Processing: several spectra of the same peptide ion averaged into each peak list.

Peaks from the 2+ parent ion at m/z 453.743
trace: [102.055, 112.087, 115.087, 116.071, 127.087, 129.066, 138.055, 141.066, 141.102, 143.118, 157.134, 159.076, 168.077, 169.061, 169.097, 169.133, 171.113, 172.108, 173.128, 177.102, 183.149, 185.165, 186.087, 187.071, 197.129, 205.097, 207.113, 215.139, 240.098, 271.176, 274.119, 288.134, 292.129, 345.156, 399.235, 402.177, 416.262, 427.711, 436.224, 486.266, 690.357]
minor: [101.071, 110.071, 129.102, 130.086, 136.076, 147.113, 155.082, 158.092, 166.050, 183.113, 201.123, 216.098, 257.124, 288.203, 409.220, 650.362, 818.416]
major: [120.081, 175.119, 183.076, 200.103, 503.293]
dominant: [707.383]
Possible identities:
1) AQGFSQLR (99%)
Chemical formula: C39H63N13O12
Protein match: 6-phosphogluconate dehydrogenase, decarboxylating (gnd, P00350)
Species: Escherichia coli
Order taken from the database: A1-Q2
Interpreted peaks:
ion	m/z
imm(Q)	101.071
imm(R-NH3)	112.087
imm(F)	120.081
y1-NH3	158.092
a2	172.108
y1	175.119
internal GF-CO	177.102
b2-NH3	183.076
internal QG	186.087
b2	200.103
internal GF	205.097
internal SQ	216.098
b3-NH3	240.098
b3	257.124
y2-NH3	271.176
internal GFS-H2O	274.119
y2	288.203
internal GFS	292.129
y3-NH3	399.235
y7-H2O 2+	409.220
y3	416.262
y4-NH3	486.266
y4	503.293
y5	650.362
y6-NH3	690.357
y6	707.383
y7-NH3	818.416

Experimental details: Biological source: Escherichia coli. Fragmentation was carried out by HCD.